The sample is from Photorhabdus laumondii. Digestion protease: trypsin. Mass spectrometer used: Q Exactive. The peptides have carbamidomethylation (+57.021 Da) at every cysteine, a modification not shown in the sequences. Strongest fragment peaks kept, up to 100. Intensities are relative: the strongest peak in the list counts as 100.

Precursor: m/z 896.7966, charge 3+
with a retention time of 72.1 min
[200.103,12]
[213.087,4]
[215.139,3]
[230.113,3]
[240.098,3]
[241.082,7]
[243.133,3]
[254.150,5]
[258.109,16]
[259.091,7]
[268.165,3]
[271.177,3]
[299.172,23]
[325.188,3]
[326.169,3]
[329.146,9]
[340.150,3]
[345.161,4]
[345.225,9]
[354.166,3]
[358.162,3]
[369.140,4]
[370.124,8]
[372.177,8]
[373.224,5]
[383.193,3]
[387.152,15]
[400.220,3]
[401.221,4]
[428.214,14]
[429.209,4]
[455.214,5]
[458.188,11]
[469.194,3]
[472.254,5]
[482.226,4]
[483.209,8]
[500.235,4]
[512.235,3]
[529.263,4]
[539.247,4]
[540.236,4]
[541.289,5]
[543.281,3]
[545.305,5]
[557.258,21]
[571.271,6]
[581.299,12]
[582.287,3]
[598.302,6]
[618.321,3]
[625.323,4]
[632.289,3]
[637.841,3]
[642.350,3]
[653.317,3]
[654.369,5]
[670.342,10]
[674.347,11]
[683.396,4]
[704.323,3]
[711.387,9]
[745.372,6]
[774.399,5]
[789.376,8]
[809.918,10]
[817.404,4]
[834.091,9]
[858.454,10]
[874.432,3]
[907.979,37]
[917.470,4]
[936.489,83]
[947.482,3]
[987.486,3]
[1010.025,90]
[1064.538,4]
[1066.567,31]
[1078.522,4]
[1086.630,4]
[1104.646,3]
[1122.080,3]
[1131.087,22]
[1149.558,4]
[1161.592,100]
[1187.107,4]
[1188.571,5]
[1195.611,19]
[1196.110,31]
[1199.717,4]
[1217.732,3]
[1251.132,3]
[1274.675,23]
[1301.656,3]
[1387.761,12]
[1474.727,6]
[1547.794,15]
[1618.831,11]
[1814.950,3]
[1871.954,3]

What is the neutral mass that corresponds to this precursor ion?
The expression (m/z − 1.00728) × 3 evaluates to 2687.368 Da.

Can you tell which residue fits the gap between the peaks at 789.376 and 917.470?
Delta = 128.094; match: lysine (K) (residue mass 128.095).

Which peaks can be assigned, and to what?
345.225 = y3 +GLR, 545.305 = y5 +AE, 674.347 = y6 +E, 789.376 = y7 +D, 917.470 = y8 +K, 1064.538 = y9 +F, 1161.592 = y10 +P, 581.299 = y10++, 1274.675 = y11 +L, 637.841 = y11++, 1387.761 = y12 +L, 1547.794 = y13 +C, 774.399 = y13++, 1618.831 = y14 +A, 809.918 = y14++, 1814.950 = y16 +PV, 907.979 = y16++, 936.489 = y17++ +G, 1010.025 = y18++ +F, 1066.567 = y19++ +I, 1131.087 = y20++ +E, 1195.611 = y21++ +E, 299.172 = b3 +VAQ, 428.214 = b4 +E, 557.258 = b5 +E, 670.342 = b6 +I, 817.404 = b7 +F, 874.432 = b8 +G, 1122.080 = y20-H2O++, 1251.132 = y22-NH3++, 539.247 = b5-H2O, 540.236 = b5-NH3, 653.317 = b6-NH3, 271.177 = a3, 400.220 = a4, 529.263 = a5, 642.350 = a6, 200.103 = internal AQ, 215.139 = internal EI-CO, 230.113 = internal QE-CO, 240.098 = internal QE-H2O, 241.082 = internal EE-H2O, 243.133 = internal EI, 254.150 = internal GPV, 258.109 = internal QE, 259.091 = internal EE, 268.165 = internal PVA, 325.188 = internal GPVA, 329.146 = internal AQE, 345.161 = internal ACL, 354.166 = internal EEI-H2O, 369.140 = internal QEE-H2O, 372.177 = internal EEI, 373.224 = internal PFK, 387.152 = internal QEE, 401.221 = internal FGPV, 458.188 = internal AQEE, 500.235 = internal QEEI, 541.289 = internal PVACL, 654.369 = internal PVACLL, 1196.110 = y21++ M+1

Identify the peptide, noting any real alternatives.
  VAQEEIFGPVACLLPFKDEAEGLR - 99%

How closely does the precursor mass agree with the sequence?
The m/z calculates to 896.7949, so the error is +1.9 ppm.

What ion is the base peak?
What appears at m/z 1161.592 is y10, namely the last 10 residues (PFKDEAEGLR), charge 1+.

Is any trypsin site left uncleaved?
1: after K17.

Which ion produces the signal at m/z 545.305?
The peak at m/z 545.305 is assigned to y5, which represents the last 5 residues (AEGLR), charge 1+.